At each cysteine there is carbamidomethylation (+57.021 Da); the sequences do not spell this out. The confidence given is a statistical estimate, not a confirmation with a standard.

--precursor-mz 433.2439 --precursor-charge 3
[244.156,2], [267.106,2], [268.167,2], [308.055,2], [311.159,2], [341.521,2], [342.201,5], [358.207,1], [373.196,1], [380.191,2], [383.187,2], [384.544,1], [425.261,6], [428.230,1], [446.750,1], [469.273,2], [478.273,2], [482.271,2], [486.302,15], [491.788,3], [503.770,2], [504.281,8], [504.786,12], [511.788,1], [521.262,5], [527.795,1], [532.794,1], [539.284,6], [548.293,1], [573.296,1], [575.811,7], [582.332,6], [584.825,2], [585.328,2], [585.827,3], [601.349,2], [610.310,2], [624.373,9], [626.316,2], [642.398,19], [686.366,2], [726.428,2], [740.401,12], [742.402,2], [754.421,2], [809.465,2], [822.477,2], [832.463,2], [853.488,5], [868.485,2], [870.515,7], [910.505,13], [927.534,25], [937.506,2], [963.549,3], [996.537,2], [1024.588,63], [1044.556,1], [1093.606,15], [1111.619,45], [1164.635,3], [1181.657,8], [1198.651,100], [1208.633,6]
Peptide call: VSSPGIDRPLTR
Reliability: 99%
Modified residues: none
Monoisotopic mass: 1296.7150 Da
Mass error: -3.9 ppm
Cleavages seen: 8 of 11
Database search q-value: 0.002
Protein: Ribosome maturation factor RimP (rimP, B8GX01)
Residues: 87-98
Protein's organism: Caulobacter vibrioides
Precursor neutral mass: 1296.710 Da
Order taken from the database: I6-D7, P9-L10, T11-R12
Explained peaks: {"1198.65": "y11", "1024.59": "y9", "1111.62": "y10", "927.53": "y8", "642.40": "y5", "486.30": "y4", "1093.61": "y10-H2O", "910.51": "y8-NH3", "740.40": "y6-NH3", "504.28": "y9-NH3^2", "870.52": "y7", "342.20": "y9^3", "853.49": "y7-NH3", "482.27": "int. IDRP", "268.17": "int. PGI", "469.27": "y4-NH3", "511.79": "b10^2"}

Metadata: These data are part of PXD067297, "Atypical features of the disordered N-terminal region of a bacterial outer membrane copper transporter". The sample originates from Caulobacter vibrioides NA1000. Protease used: trypsin. Instrument = timsTOF Pro.